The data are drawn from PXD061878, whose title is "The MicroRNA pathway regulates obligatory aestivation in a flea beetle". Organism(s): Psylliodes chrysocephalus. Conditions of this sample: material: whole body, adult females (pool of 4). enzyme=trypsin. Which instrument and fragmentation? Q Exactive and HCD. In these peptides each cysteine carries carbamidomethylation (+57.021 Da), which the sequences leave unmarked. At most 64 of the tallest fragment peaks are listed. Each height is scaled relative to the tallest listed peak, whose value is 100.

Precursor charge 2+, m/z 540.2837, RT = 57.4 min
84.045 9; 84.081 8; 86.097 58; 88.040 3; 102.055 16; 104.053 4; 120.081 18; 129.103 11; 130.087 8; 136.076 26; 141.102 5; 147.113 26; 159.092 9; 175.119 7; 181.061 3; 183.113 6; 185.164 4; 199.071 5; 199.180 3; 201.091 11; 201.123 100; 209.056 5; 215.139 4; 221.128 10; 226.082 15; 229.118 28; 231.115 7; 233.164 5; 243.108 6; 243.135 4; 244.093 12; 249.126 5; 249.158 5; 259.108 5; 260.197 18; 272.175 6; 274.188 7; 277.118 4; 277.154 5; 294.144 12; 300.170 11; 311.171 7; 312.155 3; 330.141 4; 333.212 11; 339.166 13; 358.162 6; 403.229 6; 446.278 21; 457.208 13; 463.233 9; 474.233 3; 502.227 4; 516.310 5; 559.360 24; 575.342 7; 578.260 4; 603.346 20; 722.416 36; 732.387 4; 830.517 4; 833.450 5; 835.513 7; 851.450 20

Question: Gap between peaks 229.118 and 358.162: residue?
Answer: Between the peaks lies a gap of 129.044, matching glutamate (E), for which the residue mass is 129.043.

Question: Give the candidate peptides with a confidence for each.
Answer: DLEFELSVK [98%]

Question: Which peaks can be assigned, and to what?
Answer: [(84.045, "imm E-H2O"), (84.081, "imm K-NH3"), (86.097, "imm L/I"), (88.040, "a1"), (102.055, "imm E"), (120.081, "imm F"), (129.103, "y1-H2O"), (130.087, "y1-NH3"), (147.113, "y1"), (201.123, "a2"), (215.139, "y4-NH3²⁺"), (229.118, "b2"), (243.135, "internal LE"), (259.108, "internal EF-H2O"), (277.118, "internal EF"), (333.212, "y3"), (358.162, "b3"), (575.342, "y5"), (722.416, "y6"), (833.450, "y7-H2O"), (851.450, "y7")]

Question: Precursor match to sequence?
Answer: Calculated m/z: 540.2846; error: -1.7 ppm.

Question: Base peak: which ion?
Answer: The peak at m/z 201.123 is a2: the first 2 residues (DL), charge 1+, minus CO.

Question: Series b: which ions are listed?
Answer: b2 and b3.

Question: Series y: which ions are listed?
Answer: y1, y3, y5, y6 and y7.